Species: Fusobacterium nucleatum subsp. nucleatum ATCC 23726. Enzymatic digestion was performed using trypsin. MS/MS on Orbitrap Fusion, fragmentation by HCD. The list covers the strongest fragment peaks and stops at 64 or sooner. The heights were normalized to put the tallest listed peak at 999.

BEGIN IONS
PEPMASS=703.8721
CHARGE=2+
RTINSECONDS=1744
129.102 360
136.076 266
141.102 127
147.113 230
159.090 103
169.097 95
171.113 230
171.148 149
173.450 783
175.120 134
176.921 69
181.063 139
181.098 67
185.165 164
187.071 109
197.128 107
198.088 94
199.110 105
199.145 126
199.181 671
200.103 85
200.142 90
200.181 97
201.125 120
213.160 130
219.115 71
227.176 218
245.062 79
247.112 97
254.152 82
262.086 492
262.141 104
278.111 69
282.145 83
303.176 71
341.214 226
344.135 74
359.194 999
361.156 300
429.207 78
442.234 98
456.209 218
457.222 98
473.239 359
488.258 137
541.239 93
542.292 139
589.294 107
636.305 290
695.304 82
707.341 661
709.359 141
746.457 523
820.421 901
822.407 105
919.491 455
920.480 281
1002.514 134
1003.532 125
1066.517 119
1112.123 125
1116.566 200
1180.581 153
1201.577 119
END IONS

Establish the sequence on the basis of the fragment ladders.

Precursor m/z 703.8721 at 2+ works out to 1405.730 Da neutral mass.

y ions: C-terminus first, starting mass water plus a proton (19.018):
y1 147.113: +128.095 = K
y2 262.141: +115.028 = D
y3 359.194: +97.053 = P
y4 473.239: +114.045 = N
y5 636.305: +163.066 = Y
y6 707.341: +71.036 = A
y7 820.421: +113.080 = L/I
y8 919.491: +99.070 = V
y9 1066.517: +147.026 = M(+15.99)
From the final y ion to the full peptide (MH+): 340.22 = a gap, left open

Reading from the N-terminal end, the b series starts at a proton (1.007):
b2 227.176: +226.169 = maybe L/I + L/I
b3 341.214: +114.038 = N
b4 488.258: +147.044 = M(+15.99)

So far the sequence reads [gap 226.169]NM(ox)VLAYNPDK, with masses in place of the unread parts. Mass does not tell L from I, so L stands for either.

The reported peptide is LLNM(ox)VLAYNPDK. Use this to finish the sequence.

226.169: LL, 226.168 by calculation
Peptide mass: 1405.728 Da (calculated).

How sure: 99%
Marked peaks: y3 359.194; y7 820.421; a2 199.181; y6 707.341; int. NM(ox) 262.086; y8 919.491; y1-H2O 129.102; y4 473.239; int. NM(ox)V 361.156; y5 636.305; imm Y 136.076; y1 147.113; b3 341.214; y4-NH3 456.209; b2 227.176; y10-CH4SO 1116.566; int. VL-CO 185.165; y10 1180.581; b4 488.258; int. VL 213.160; y9 1066.517; y2 262.141; int. M(ox)V 247.112; int. M(ox)V-CO 219.115